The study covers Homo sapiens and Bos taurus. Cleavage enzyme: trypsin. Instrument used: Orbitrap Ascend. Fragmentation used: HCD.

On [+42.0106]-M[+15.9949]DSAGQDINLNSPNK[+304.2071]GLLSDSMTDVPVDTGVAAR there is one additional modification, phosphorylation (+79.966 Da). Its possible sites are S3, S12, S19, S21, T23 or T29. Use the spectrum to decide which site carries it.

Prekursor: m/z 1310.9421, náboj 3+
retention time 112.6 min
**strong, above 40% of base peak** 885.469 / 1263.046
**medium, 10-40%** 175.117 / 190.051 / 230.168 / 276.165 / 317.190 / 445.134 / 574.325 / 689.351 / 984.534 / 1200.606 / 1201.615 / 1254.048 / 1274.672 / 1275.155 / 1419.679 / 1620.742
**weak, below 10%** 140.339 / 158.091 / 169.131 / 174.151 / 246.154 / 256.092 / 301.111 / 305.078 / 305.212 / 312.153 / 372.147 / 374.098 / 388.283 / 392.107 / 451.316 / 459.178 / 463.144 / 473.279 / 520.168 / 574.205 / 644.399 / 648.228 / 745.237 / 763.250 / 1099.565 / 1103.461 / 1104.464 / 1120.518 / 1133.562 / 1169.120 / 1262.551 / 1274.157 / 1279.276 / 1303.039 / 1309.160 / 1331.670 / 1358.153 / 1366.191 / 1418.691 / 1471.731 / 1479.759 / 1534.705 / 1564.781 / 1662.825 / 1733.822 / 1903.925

Result: site S12, [+42.0106]-M[+15.9949]DSAGQDINLNS[+79.9663]PNK[+304.2071]GLLSDSMTDVPVDTGVAAR. Take y22^2 at 1274.157, y16 at 1620.742 and y17 at 1733.822: this evidence fits S12 and not S19. S12 fits b3 at 392.107, b4 at 463.144 and b7 at 763.250; the alternative, S3, fails to. The modification must be on S12, not on S21, to fit y14 at 1418.691, y16 at 1620.742 and y17 at 1733.822.

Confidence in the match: almost certain
Annotation: y9 885.469; y6 574.325; y10 984.534; b1 190.051; b4-H2O 445.134; y16 1620.742; y12+i 1201.615; y1 175.117; y12 1200.606; y7 689.351; y3 317.190; y17 1733.822; b4 463.144; y14 1418.691; y22^2 1274.157; b3-H2O 374.098; whole tag 305.212; y11 1099.565; b2 305.078; b7 763.250; y19 1903.925; int. DVP 312.153; y5 473.279; y1-NH3 158.091; b3 392.107; b5 520.168; b7-H2O 745.237; int. GQD 301.111; int. PNK[+304.2071] 644.399; b6 648.228; b10+i 1104.464; int. AGQD 372.147; y2 246.154; b10 1103.461